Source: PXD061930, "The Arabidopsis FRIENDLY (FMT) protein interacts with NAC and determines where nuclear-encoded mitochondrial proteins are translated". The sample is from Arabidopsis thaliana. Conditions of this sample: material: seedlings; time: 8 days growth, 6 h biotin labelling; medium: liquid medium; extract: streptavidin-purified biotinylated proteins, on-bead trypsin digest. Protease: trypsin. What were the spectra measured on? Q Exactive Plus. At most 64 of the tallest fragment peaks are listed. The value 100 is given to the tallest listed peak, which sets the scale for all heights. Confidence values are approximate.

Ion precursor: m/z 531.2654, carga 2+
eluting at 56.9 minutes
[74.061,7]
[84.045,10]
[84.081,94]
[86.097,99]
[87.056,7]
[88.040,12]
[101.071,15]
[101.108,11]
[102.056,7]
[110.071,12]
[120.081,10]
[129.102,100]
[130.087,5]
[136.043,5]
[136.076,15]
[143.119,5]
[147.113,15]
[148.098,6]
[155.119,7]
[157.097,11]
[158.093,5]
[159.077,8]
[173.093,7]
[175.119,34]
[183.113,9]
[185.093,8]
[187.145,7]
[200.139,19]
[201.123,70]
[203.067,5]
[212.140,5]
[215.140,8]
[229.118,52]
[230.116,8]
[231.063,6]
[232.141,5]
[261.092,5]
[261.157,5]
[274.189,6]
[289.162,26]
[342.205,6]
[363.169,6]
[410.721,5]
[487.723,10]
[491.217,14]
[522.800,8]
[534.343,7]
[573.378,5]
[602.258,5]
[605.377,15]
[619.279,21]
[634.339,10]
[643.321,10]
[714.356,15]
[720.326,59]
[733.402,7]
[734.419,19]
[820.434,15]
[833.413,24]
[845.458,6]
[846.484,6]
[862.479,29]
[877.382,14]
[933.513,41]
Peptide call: DLLTQSDNR (confidence 0.99)
Chemical formula: C42H72N14O18
Bonds covered: 6 of 8
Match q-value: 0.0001
Order not shown by the fragments: D1-L2, S6-D7
Peak assignments: 175.119 y1, 289.162 y2, 491.217 y4, 619.279 y5, 720.326 y6, 833.413 y7, 229.118 b2, 342.205 b3, 158.093 y1-NH3, 602.258 y5-NH3, 88.040 a1, 201.123 a2, 74.061 imm. T, 84.045 imm. Q-NH3, 86.097 imm. L/I, 87.056 imm. N, 101.071 imm. Q
Looks chimeric with: KAQEAFLVR/2 at m/z 531.31, with 200.139 b2, 274.189 y2, 534.343 y4, 605.377 y5, 734.419 y6, 862.479 y7, 933.513 y8